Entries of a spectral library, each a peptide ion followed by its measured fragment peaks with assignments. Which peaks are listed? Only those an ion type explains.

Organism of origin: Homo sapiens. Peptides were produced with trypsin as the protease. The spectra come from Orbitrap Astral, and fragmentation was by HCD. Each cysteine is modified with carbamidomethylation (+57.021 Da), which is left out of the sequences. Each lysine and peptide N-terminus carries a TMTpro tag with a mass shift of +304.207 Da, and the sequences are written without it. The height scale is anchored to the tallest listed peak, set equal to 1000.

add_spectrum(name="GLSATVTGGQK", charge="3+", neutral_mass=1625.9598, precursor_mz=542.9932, data=[(159.075,126,"internal SA"),(281.679,124,"y2-NH3++"),(362.234,118,"b1"),(451.319,492,"y1"),(475.318,255,"b2"),(562.353,376,"b3"),(579.382,142,"y2"),(633.387,526,"b4"),(636.398,224,"y3"),(693.419,395,"y4"),(716.423,866,"b5-H2O"),(734.434,1000,"b5"),(794.468,166,"y5"),(833.498,186,"b6")])
Est. probability: 99%